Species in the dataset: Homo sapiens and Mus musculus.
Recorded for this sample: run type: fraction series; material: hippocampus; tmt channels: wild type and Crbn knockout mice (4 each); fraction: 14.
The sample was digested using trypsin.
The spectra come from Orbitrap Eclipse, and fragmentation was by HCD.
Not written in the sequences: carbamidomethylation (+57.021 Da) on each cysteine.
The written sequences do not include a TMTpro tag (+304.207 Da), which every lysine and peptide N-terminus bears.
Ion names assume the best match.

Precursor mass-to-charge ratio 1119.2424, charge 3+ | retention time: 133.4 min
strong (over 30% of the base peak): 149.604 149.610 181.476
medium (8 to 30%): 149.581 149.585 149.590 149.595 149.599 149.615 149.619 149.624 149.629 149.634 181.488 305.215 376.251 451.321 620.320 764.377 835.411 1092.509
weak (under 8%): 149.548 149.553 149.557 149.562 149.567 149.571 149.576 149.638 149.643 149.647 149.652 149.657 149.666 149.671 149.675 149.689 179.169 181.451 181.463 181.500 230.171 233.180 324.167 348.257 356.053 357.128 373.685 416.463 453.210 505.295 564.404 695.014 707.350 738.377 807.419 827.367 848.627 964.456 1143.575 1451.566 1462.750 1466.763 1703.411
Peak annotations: [(451.32, "y1"), (564.40, "y2"), (376.25, "b1"), (505.30, "b2"), (620.32, "b3"), (707.35, "b4"), (764.38, "b5"), (835.41, "b6"), (964.46, "b7"), (1092.51, "b8"), (348.26, "a1"), (807.42, "a6"), (305.22, "intact tag")]
Plausible peptides:
1) AEDSGAEQLASEIEPSREESWVSIK - probable
Elemental formula: C132[13C]14H233N33[15N]4O52
Explained intensity: 20%
Bond coverage: 10 of 24
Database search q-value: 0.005